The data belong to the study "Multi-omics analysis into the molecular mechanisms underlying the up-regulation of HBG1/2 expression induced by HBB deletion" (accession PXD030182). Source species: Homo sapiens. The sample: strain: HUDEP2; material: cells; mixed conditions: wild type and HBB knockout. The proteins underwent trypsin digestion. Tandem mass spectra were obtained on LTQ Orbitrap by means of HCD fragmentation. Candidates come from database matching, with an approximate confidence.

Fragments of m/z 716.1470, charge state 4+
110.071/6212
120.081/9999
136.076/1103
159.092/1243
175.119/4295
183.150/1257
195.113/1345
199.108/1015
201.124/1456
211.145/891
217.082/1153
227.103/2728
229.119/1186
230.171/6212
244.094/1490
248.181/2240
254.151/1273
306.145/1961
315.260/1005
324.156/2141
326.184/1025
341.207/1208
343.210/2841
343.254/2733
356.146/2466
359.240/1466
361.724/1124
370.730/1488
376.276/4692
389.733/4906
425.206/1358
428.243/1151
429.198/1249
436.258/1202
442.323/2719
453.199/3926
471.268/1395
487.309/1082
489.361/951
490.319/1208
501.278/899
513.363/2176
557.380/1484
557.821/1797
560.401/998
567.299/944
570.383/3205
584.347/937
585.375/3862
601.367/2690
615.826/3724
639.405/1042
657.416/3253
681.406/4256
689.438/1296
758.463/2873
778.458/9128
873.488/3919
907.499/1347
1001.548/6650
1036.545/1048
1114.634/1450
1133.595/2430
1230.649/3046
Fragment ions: y1 (175.119) | y3 (343.210) | y4 (471.268) | y5 (584.347) | y6 (681.406) | y6^2 (341.207) | y7 (778.458) | y7^2 (389.733) | y8 (907.499) | y9 (1036.545) | y10 (1133.595) | y10^2 (567.299) | y11 (1230.649) | y11^2 (615.826) | b1 (343.254) | b2 (442.323) | b3 (513.363) | b4 (570.383) | b5 (657.416) | b6 (758.463) | b7 (873.488) | b8 (1001.548) | b9 (1114.634) | y3-NH3 (326.184) | b5-H2O (639.405) | a1 (315.260) | PL-CO internal (183.150) | PP internal (195.113) | PE-CO internal (199.108) | LS internal (201.124) | PL internal (211.145) | TD internal (217.082) | PE internal (227.103) | DQ internal (244.094) | SAF internal (306.145) | PPE internal (324.156) | PEE internal (356.146) | PPLQ internal (436.258) | PPEE internal (453.199) | Imm-F (120.081) | whole tag (230.171)
Proposed peptide: [TMT6plex]-LVAGSTDQLLSAFVPPEEPPLQPAR
Posterior probability: 0.99
Modified residues: a TMT 6/10/11-plex tag on the N-terminus
Mass error: +1.8 ppm
Cleavages seen: 19 of 24
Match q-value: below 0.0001
Source protein: Ribosome biogenesis protein BOP1 (BOP1, Q14137)
Location: 490-514
Taxon: Homo sapiens
Measured neutral mass: 2860.559 Da
Order taken from the database: L10-V14, P23-A24